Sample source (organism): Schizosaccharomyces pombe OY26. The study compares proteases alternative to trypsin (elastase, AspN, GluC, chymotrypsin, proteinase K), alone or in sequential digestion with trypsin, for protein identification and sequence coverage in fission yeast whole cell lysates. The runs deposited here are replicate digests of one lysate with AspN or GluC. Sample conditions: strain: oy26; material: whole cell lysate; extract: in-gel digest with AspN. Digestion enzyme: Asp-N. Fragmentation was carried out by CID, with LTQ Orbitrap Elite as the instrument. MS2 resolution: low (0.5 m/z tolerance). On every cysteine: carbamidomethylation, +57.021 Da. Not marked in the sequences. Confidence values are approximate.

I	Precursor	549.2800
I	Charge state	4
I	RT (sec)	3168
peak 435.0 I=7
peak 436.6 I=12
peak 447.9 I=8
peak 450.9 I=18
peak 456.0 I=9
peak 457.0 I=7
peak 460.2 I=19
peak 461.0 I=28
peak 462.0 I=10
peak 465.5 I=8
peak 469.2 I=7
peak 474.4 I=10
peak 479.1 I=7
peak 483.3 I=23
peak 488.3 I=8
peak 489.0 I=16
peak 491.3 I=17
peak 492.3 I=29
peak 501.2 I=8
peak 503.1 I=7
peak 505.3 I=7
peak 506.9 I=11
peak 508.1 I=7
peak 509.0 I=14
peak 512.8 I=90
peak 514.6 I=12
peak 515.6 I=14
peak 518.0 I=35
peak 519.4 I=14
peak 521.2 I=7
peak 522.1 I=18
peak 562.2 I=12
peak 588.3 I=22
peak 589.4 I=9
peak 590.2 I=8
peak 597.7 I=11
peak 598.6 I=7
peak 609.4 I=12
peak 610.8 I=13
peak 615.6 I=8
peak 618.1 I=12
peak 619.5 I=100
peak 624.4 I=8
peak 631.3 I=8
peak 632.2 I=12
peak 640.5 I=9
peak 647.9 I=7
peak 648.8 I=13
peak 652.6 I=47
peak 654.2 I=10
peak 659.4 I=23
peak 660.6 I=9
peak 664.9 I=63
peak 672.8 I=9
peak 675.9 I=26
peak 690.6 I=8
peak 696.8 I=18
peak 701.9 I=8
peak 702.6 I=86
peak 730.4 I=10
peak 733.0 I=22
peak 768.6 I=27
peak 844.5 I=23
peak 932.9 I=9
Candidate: DKHHQTYVNNLNAAQEKLA
ID confidence: 99%
Also possible: none
Chemical formula: C94H148N30O31
Error: -0.8 ppm
Intensity explained: 47%
Bond coverage: 10 of 18
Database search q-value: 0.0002
From protein: Superoxide dismutase [Mn], mitochondrial (sod2, Q9UQX0)
Position in protein: 52-70
Species: Schizosaccharomyces pombe
Residues the ladder does not order: D1-V8, E16-K17
Ions assigned:
460.2: y(4)
501.2: b(4)-17
505.3: b(8)^2
512.8: b(13)^3
562.2: b(9)^2
588.3: y(5)
589.4: y(5) isotope
619.5: b(10)^2
659.4: y(6)
664.9: b(17)^3
675.9: b(11)^2
702.6: b(18)^3
730.4: y(7)
733.0: b(12)^2
768.6: b(13)^2
844.5: y(8)